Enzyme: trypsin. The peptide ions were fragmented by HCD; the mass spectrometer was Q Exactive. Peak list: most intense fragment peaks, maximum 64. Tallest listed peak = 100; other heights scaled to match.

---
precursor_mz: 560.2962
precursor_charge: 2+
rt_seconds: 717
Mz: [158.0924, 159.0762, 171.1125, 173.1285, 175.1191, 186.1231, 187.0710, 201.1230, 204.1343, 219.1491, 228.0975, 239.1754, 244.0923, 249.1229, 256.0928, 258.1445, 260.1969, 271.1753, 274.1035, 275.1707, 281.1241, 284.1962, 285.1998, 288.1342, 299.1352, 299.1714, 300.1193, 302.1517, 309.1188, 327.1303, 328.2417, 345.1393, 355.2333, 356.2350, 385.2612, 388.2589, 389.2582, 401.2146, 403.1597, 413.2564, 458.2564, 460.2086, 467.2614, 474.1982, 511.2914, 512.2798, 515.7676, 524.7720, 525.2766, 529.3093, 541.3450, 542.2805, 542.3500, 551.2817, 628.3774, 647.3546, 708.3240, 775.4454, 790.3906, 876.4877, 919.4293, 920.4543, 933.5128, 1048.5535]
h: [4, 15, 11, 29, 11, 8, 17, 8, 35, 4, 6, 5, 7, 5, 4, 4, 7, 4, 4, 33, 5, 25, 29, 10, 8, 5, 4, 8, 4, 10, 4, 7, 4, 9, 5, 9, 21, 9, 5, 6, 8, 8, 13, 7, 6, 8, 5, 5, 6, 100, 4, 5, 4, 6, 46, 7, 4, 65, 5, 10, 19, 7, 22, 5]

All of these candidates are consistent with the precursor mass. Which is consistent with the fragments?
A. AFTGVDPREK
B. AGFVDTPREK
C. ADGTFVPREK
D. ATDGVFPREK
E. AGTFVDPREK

C, ADGTFVPREK. b and y ions that find a matching peak: 3 for A, 3 for B, 10 for C, 5 for D and 3 for E.

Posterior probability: 0.99
Matched peaks: 159.0762: a2; 187.0710: b2; 244.0923: b3; 249.1229: int(TF); 256.0928: int(DGT-H2O); 258.1445: y2-H2O; 274.1035: int(DGT); 327.1303: b4-H2O; 345.1393: b4; 458.2564: y8-H2O²⁺; 467.2614: y8²⁺; 474.1982: b5-H2O; 512.2798: y4-NH3; 515.7676: y9-H2O²⁺; 524.7720: y9²⁺; 525.2766: y9²⁺ 13C; 529.3093: y4; 551.2817: prec-H2O²⁺; 628.3774: y5; 775.4454: y6; 876.4877: y7; 933.5128: y8